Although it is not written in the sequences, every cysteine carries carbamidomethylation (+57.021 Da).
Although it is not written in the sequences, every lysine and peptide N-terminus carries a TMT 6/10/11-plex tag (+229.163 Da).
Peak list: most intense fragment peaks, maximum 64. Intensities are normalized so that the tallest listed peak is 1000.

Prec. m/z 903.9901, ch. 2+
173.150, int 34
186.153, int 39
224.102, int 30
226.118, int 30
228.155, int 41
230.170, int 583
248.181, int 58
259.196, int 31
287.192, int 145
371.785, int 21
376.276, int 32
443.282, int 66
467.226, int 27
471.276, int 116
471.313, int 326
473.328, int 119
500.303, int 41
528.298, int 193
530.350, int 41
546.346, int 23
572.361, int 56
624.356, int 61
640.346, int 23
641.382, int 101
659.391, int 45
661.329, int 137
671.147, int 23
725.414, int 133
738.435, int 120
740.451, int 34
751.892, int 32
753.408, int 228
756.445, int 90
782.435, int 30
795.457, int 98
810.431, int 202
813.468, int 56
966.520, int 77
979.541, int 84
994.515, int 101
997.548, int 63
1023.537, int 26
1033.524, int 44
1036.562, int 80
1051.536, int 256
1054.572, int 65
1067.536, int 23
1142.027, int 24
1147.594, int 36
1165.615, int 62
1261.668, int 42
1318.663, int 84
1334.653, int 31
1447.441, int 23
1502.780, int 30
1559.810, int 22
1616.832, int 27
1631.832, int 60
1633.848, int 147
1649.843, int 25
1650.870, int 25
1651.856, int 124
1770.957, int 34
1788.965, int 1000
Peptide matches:
#1 GPSGPQGPSGPP(+15.99)GP(+15.99)K: 40%
#2 GPSGPQGPSGP(+15.99)P(+15.99)GPK: 5%
Measured neutral mass: 1805.966 Da
Peak annotations (best match):
- 230.170: intact tag
- 259.196: a1
- 287.192: b1
- 376.276: y1
- 443.282: a3
- 467.226: int PSGPQ
- 471.276: b3
- 471.313: y2-H2O
- 500.303: a4
- 528.298: b4
- 546.346: y3
- 640.346: y11^2
- 641.382: y4-H2O
- 659.391: y4
- 725.414: a6
- 751.892: y14-H2O^2
- 753.408: b6
- 756.445: y5
- 782.435: a7
- 810.431: b7
- 813.468: y6
- 966.520: a9
- 979.541: y8-H2O
- 994.515: b9
- 997.548: y8
- 1023.537: a10
- 1033.524: b10-H2O
- 1036.562: y9-H2O
- 1051.536: b10
- 1054.572: y9
- 1165.615: y10-NH3
- 1261.668: y11-H2O
- 1318.663: b13
- 1502.780: y14-H2O

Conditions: The sample is from Mus musculus. Experimental condition: strain: C57BL/6J; genotype: wild type. enzyme=trypsin. Recorded on Orbitrap Fusion Lumos.